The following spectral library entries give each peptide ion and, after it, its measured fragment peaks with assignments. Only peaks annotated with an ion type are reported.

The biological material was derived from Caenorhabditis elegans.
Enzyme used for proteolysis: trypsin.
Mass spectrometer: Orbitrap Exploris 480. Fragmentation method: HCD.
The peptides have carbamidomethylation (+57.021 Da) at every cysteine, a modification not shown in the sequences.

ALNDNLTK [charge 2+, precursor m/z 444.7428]
129.101, int 0.064 y1-H2O+
130.086, int 0.033 y1-NH3+
147.111, int 0.090 y1+
157.133, int 1.000 a2+
185.128, int 0.183 b2+
215.138, int 0.106 internal-LT
228.134, int 0.033 internal-LN
230.076, int 0.094 internal-ND
230.149, int 0.023 y2-H2O+
248.159, int 0.100 y2+
343.158, int 0.021 internal-LND
344.118, int 0.081 internal-NDN
361.243, int 0.041 y3+
409.224, int 0.021 y7++
457.202, int 0.074 internal-LNDN
475.285, int 0.072 y4+
590.311, int 0.131 y5+
686.344, int 0.031 y6-H2O+
687.328, int 0.143 y6-NH3+
704.353, int 0.793 y6+
817.434, int 0.069 y7+
Confidence: high

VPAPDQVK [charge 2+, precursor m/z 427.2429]
129.102, int 0.089 y1-H2O+
130.086, int 0.023 y1-NH3+
141.101, int 0.457 internal-PA-CO
147.112, int 0.069 y1+
169.096, int 0.415 internal-PA
169.132, int 0.129 a2+
197.127, int 0.159 b2+
228.133, int 0.029 internal-QV
268.165, int 0.030 b3+
293.662, int 0.138 y5++
329.182, int 0.041 y6++
341.143, int 0.095 internal-PDQ
356.226, int 0.030 y3-H2O+
357.212, int 0.044 y3-NH3+
374.239, int 0.051 y3+
377.706, int 0.811 y7++
440.211, int 0.069 internal-PDQV
489.264, int 0.046 y4+
509.234, int 0.032 internal-PAPDQ
586.316, int 1.000 y5+
608.303, int 0.047 b6+
657.354, int 0.411 y6+
754.405, int 0.309 y7+
Confidence: high